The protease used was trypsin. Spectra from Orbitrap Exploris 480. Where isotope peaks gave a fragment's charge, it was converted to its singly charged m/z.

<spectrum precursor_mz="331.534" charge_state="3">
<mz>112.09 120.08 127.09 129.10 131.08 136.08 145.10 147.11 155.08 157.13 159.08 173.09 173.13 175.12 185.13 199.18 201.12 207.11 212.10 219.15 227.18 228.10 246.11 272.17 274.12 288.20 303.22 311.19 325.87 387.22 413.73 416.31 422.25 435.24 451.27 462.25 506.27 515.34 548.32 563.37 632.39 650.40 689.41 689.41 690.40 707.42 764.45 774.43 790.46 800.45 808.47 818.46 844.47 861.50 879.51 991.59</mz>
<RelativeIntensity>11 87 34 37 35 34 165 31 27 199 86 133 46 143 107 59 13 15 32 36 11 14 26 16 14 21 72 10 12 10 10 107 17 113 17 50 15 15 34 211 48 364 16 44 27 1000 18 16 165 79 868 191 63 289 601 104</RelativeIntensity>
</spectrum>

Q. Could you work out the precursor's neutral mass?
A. Evaluating 3 × (m/z − 1.00728) gives 991.580 Da.

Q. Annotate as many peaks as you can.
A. 175.12 is y_1 +R; 303.22 is y_2 +K; 563.37 is y_4 +FL; 650.40 is y_5 +S; 707.42 is y_6 +G; 808.47 is y_7 +T; 879.51 is y_8 +A; 185.13 is b_2 +IA; 632.39 is y_5-H2O; 689.41 is y_6-H2O; 690.40 is y_6-NH3; 790.46 is y_7-H2O; 861.50 is y_8-H2O; 157.13 is a_2; 131.08 is internal TG-CO; 145.10 is internal AT-CO; 155.08 is internal AT-H2O; 159.08 is internal TG; 173.09 is internal AT; 228.10 is internal TGS-H2O; 246.11 is internal TGS; 112.09 is imm. R-NH3; 120.08 is imm. F

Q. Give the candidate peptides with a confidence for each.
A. IATGSFLKR, probability 0.99

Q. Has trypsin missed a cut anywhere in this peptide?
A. The peptide has 1, after K8.